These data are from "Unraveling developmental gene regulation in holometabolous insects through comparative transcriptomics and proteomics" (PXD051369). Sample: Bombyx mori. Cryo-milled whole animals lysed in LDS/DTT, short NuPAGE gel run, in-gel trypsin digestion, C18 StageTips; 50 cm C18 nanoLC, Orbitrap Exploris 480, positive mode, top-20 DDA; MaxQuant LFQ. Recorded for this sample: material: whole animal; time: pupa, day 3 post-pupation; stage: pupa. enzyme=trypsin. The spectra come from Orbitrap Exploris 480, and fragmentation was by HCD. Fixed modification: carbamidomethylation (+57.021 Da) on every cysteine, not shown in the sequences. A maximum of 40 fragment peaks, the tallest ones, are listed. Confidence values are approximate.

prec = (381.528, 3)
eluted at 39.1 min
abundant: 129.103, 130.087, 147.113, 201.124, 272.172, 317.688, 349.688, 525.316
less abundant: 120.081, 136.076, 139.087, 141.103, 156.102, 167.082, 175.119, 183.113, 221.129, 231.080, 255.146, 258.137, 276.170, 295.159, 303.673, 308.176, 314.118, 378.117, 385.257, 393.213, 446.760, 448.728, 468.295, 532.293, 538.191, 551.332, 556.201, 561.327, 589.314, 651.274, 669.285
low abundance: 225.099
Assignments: 147.113 [y1], 561.327 [y5], 393.213 [y7 2+], 669.285 [b6], 129.103 [y1-H2O], 130.087 [y1-NH3], 448.728 [y8-H2O 2+], 651.274 [b6-H2O], 201.124 [a2]
Leading candidate: DIESHSDLVK 99%
Calculated monoisotopic mass: 1141.5615 Da
Explained intensity: 30%
Backbone bonds with an ion: 4 of 9